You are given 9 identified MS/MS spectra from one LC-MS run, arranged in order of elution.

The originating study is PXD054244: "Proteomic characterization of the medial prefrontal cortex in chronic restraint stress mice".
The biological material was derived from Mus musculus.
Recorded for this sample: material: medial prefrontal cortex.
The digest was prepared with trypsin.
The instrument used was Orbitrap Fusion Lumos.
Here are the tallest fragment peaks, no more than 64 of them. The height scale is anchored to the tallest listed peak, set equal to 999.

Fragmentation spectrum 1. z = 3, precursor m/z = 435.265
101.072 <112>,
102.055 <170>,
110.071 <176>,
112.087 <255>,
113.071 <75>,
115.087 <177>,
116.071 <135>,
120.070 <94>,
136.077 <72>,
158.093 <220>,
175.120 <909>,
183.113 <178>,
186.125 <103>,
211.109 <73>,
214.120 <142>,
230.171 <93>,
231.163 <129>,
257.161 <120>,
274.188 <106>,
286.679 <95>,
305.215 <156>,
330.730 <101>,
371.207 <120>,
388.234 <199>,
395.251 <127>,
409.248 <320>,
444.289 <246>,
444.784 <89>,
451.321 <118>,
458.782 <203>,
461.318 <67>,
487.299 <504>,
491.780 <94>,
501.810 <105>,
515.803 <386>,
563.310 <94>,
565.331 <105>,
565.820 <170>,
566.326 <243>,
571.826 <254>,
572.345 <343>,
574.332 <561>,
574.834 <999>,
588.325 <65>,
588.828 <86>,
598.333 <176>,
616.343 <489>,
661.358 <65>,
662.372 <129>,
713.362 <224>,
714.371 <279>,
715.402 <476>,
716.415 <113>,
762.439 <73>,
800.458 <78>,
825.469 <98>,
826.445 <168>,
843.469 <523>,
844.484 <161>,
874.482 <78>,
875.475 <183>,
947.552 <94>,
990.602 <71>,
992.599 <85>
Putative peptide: [TMTpro]-RQVEVNVR
Assignment confidence: very strong, 99%
From protein: Hepatocyte growth factor-regulated tyrosine kinase substrate (Hgs, Q99LI8); Order not shown by the fragments: Q2-V3
Peak labels: 101.072 Q immonium | 102.055 E immonium | 112.087 R-NH3 immonium | 158.093 y1-NH3 | 175.120 y1 | 186.125 internal-VN-CO | 214.120 internal-VN | 231.163 b1++ | 257.161 y2-NH3 | 274.188 y2 | 286.679 b2-NH3++ | 305.215 tag ion | 371.207 y3-NH3 | 388.234 y3 | 409.248 b4++ | 458.782 b5++ | 461.318 b1 | 487.299 y4 | 515.803 b6++ | 572.345 b2-NH3 | 598.333 y5-H2O | 616.343 y5 | 800.458 b4-NH3 | 825.469 y7-H2O | 826.445 y7-NH3 | 843.469 y7

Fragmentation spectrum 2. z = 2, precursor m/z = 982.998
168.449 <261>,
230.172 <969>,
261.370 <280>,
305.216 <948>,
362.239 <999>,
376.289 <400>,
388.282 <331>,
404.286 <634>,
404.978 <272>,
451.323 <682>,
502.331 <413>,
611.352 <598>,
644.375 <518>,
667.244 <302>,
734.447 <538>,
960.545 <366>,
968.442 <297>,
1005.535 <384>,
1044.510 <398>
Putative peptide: [TMTpro]-GPANYNTC[Carbamidomethyl]TAC[Carbamidomethyl]K[TMTpro]
Assignment confidence: strong, 90%
From protein: Protein bassoon (Bsn, O88737); Order not shown by the fragments: P2-N4, Y5-N6, T7-A10
Peak labels: 305.216 tag ion | 362.239 b1 | 451.323 y1 | 502.331 a3 | 611.352 y2 | 644.375 b4 | 1044.510 y6

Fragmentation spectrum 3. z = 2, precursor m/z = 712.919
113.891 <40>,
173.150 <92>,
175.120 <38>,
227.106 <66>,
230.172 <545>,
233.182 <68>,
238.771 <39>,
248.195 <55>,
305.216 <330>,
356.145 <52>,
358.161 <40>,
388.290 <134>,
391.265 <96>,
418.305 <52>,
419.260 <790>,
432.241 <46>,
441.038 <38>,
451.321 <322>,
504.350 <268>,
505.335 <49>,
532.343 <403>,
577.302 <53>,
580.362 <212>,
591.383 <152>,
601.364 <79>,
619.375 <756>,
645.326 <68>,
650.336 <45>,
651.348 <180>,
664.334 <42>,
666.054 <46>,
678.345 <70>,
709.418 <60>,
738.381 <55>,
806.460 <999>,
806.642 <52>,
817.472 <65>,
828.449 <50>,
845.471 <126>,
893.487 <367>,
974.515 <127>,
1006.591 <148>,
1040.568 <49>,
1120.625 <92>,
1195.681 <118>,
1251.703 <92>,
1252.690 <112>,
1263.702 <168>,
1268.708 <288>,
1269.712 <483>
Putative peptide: [TMTpro]-NLSPEEK[TMTpro]
Assignment confidence: strong, 85%
Competing matches: [TMTpro]-NISPEEK[TMTpro] (very weak, 15%)
Order not shown by the fragments: P4-E5
Peak labels under the best match: 305.216 tag ion | 356.145 internal-PEE | 391.265 a1 | 419.260 b1 | 451.321 y1 | 504.350 a2 | 532.343 b2 | 580.362 y2 | 591.383 a3 | 601.364 b3-H2O | 619.375 b3 | 806.460 y4 | 817.472 a5 | 828.449 b5-NH3 | 845.471 b5 | 893.487 y5 | 974.515 b6

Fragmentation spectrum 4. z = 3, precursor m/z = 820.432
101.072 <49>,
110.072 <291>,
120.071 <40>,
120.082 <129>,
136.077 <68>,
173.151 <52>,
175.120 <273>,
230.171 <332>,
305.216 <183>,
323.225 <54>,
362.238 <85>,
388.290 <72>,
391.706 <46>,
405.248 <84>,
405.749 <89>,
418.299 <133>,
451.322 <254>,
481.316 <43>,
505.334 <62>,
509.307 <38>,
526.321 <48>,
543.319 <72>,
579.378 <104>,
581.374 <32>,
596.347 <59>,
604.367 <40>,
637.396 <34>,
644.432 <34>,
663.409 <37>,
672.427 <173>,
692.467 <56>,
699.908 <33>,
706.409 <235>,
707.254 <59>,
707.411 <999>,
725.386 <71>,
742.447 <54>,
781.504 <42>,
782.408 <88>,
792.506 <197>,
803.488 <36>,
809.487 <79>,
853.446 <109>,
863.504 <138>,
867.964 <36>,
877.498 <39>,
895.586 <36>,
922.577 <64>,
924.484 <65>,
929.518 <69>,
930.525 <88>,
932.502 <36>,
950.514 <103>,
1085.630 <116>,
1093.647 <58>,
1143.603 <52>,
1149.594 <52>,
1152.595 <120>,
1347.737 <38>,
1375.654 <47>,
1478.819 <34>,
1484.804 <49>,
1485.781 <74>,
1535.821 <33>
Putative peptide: [TMTpro]-GFSEGAASTFDYSLK[TMTpro]DR
Assignment confidence: very strong, 98%
From protein: Intermembrane lipid transfer protein VPS13C (Vps13c, Q8BX70); Order not shown by the fragments: S8-T9, F10-D11, S13-D16
Peak labels: 120.082 F immonium | 136.077 Y immonium | 175.120 y1 | 305.216 tag ion | 362.238 b1 | 481.316 a2 | 509.307 b2 | 543.319 y6++ | 596.347 b3 | 725.386 b4 | 782.408 b5 | 853.446 b6 | 867.964 y13++ | 922.577 y5 | 924.484 b7 | 932.502 y14++ | 1085.630 y6 | 1347.737 y8 | 1535.821 y10

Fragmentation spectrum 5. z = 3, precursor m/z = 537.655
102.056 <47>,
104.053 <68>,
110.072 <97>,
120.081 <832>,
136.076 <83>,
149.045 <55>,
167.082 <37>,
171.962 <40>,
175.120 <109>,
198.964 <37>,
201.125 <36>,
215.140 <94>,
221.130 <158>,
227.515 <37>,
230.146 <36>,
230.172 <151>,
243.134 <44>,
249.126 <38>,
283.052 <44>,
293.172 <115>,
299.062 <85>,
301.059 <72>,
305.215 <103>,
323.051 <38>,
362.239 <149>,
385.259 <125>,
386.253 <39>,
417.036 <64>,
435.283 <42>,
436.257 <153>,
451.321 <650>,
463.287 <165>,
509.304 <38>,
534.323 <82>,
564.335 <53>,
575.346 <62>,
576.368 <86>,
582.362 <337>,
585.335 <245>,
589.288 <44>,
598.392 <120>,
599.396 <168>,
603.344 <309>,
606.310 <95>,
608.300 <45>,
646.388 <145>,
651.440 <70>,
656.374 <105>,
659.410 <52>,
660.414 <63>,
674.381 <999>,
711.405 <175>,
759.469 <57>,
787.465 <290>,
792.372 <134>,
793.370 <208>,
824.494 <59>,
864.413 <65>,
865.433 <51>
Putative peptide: [TMTpro]-GPGSAILEMK[TMTpro]
Assignment confidence: very strong, 99%
From protein: Vacuolar protein sorting-associated protein 41 homolog (Vps41, Q5KU39); Order not shown by the fragments: P2-S4
Peak labels: 102.056 E immonium | 104.053 M immonium | 215.140 internal-LE-CO | 243.134 internal-LE | 305.215 tag ion | 362.239 b1 | 451.321 y1 | 575.346 a4 | 582.362 y2 | 585.335 b4-H2O | 603.344 b4 | 646.388 a5 | 656.374 b5-H2O | 674.381 b5 | 711.405 y3 | 759.469 a6 | 787.465 b6 | 824.494 y4

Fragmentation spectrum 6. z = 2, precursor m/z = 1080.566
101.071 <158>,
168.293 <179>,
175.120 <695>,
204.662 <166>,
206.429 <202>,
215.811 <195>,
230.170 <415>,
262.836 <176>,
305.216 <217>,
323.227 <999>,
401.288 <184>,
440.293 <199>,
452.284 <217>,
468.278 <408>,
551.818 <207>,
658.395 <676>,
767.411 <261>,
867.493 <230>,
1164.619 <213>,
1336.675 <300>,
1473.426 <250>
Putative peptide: [TMTpro]-YIQDSTTYPEQELLR
Assignment confidence: strong, 90%
From protein: Small G protein signaling modulator 1 (Sgsm1, Q8BPQ7); Order not shown by the fragments: I2-D4, S5-E10, Q11-E12
Peak labels: 101.071 Q immonium | 175.120 y1 | 305.216 tag ion | 401.288 y3 | 468.278 b1 | 658.395 y5 | 1336.675 y11

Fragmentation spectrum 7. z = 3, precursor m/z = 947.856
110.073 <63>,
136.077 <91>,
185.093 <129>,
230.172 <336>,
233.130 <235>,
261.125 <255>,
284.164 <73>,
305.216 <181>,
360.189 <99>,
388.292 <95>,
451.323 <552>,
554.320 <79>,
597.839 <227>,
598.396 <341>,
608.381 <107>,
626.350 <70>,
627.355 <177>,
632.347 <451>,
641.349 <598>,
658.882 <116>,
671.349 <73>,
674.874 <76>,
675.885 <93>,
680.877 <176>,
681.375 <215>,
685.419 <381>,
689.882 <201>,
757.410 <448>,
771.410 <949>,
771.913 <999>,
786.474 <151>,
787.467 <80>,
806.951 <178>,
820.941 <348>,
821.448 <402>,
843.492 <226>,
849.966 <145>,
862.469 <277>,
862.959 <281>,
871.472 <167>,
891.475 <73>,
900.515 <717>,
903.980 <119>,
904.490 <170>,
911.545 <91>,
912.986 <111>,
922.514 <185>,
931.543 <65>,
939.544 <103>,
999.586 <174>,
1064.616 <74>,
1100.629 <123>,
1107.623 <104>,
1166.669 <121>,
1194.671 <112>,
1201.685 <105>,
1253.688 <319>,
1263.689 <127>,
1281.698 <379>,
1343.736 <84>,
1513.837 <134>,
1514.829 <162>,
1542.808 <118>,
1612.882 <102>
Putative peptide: [TMTpro]-FRPSFPASSPYVTTVGGTSFK[TMTpro]
Assignment confidence: very strong, 99%
Order not shown by the fragments: F1-R2, P3-F5, P6-A7
Peak labels: 136.077 Y immonium | 185.093 internal-PS | 233.130 internal-PY-CO | 261.125 internal-PY | 305.216 tag ion | 451.323 y1 | 554.320 b7++ | 597.839 b8++ | 598.396 y2 | 608.381 b2 | 632.347 b9-H2O++ | 641.349 b9++ | 680.877 b10-H2O++ | 681.375 b10-NH3++ | 685.419 y3 | 689.882 b10++ | 771.410 b11++ | 771.913 b11++ isotope | 786.474 y4 | 820.941 b12++ | 821.448 b12++ isotope | 843.492 y5 | 862.469 b13-H2O++ | 862.959 b13-NH3++ | 871.472 b13++ | 900.515 y6 | 911.545 a5 | 912.986 b14-H2O++ | 922.514 b5-NH3 | 939.544 b5 | 999.586 y7 | 1100.629 y8 | 1107.623 b7 | 1166.669 a8 | 1194.671 b8 | 1201.685 y9 | 1263.689 b9-H2O | 1281.698 b9

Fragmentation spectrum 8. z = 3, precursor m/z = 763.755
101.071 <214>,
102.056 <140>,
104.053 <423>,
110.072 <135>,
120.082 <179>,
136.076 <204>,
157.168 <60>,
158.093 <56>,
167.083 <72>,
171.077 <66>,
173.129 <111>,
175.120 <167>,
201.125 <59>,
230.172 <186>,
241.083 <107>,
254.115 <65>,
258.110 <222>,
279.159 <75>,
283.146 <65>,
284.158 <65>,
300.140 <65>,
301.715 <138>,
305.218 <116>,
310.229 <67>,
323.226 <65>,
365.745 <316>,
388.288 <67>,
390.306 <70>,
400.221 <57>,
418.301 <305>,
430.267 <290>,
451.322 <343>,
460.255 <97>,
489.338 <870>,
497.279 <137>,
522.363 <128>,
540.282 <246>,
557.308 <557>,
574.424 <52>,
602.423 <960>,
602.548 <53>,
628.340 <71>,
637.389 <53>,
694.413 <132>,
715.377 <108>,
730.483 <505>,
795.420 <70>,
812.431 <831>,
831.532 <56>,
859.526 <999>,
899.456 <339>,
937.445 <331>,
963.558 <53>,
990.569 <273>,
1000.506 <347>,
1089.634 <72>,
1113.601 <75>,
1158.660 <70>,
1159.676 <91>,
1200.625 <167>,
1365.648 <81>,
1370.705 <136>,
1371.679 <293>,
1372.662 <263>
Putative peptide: [TMTpro]-LAIQEMVSLTSPSAPPTSR
Assignment confidence: very strong, 99%
Order not shown by the fragments: P16-S18
Peak labels: 101.071 Q immonium | 102.056 E immonium | 104.053 M immonium | 158.093 y1-NH3 | 173.129 internal-SL-CO | 175.120 y1 | 201.125 internal-SL | 258.110 internal-QE | 279.159 y5++ | 305.218 tag ion | 390.306 a1 | 418.301 b1 | 460.255 y4 | 489.338 b2 | 540.282 y5-NH3 | 557.308 y5 | 574.424 a3 | 602.423 b3 | 628.340 y6 | 715.377 y7 | 730.483 b4 | 812.431 y8 | 831.532 a5 | 859.526 b5 | 899.456 y9 | 990.569 b6 | 1000.506 y10 | 1089.634 b7 | 1113.601 y11 | 1158.660 b8-H2O | 1200.625 y12

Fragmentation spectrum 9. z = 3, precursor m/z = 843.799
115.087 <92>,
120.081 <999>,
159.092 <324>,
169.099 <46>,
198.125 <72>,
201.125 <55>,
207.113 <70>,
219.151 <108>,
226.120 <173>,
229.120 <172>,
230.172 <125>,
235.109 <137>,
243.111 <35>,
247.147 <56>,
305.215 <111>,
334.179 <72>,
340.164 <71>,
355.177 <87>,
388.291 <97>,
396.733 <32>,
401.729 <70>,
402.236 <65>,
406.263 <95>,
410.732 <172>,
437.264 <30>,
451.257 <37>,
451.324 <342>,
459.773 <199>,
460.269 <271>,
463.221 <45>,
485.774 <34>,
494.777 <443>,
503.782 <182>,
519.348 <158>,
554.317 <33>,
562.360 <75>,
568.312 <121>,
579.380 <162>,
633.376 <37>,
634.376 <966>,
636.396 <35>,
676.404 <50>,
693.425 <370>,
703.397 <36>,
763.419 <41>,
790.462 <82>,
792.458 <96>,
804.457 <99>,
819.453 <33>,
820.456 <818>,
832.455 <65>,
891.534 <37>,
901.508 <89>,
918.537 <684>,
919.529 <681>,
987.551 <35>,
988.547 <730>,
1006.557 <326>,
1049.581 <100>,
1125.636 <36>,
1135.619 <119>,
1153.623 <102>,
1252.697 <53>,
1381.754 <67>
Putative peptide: [TMTpro]-TIDWVSFVEVMPQNQK[TMTpro]
Assignment confidence: very strong, 99%
From protein: ATP synthase peripheral stalk subunit d, mitochondrial (Atp5pd, Q9DCX2); Order not shown by the fragments: E9-V10, P12-Q13
Peak labels: 120.081 F immonium | 159.092 W immonium | 198.125 internal-PQ-CO | 201.125 internal-ID-CO | 207.113 internal-SF-CO | 219.151 internal-FV-CO | 226.120 internal-PQ | 229.120 internal-ID | 235.109 internal-SF | 243.111 internal-QN | 247.147 internal-FV | 305.215 tag ion | 334.179 internal-VSF | 340.164 internal-PQN | 406.263 b1 | 451.257 y5-NH3++ | 451.324 y1 | 459.773 y5++ | 463.221 internal-SFVE | 519.348 b2 | 562.360 y2-NH3 | 579.380 y2 | 634.376 b3 | 676.404 y3-NH3 | 693.425 y3 | 792.458 a4 | 804.457 y4-NH3 | 820.456 b4 | 891.534 a5 | 901.508 b5-H2O | 918.537 y5 | 919.529 b5 | 988.547 b6-H2O | 1006.557 b6 | 1049.581 y6 | 1125.636 a7 | 1135.619 b7-H2O | 1153.623 b7 | 1252.697 b8